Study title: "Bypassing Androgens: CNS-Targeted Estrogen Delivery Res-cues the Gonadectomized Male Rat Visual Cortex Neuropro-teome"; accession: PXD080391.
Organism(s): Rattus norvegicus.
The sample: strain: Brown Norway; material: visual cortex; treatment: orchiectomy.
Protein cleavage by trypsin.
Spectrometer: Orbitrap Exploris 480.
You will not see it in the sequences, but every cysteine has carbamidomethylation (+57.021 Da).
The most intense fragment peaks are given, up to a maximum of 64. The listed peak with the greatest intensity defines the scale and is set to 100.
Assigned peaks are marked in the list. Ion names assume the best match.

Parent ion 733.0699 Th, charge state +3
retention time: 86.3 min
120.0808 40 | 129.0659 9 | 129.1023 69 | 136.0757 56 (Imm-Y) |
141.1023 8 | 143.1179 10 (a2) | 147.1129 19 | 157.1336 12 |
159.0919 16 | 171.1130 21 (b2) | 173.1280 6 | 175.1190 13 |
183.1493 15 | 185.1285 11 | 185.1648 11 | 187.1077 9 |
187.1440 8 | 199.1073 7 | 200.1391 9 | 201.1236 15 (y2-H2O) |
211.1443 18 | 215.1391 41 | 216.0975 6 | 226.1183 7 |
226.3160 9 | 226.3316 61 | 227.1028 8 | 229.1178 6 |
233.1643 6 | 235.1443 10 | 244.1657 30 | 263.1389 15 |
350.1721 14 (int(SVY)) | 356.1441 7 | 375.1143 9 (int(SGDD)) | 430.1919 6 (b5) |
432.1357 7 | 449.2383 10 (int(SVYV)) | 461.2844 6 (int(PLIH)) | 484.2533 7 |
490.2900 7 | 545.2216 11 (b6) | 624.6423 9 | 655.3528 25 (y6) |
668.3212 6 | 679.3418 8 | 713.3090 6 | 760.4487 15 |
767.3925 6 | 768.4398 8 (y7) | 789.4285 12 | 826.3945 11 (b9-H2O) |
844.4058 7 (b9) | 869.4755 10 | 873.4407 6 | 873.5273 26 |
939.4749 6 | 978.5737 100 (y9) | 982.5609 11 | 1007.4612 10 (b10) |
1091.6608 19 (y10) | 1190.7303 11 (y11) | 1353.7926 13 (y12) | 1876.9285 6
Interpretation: LGSGDDISVYVIPLIHGNKLS (0.90)
Elemental formula: C99H161N25O31
Monoisotopic mass: 2196.1790 Da
Protein: Protein phosphatase 1H (Ppm1h, Q5M821)
Residues: 493-513
Taxon: Rattus norvegicus
Residues whose order the peaks leave open: L1-G2, S3-D5, I7-V9, P13-L14, H16-S21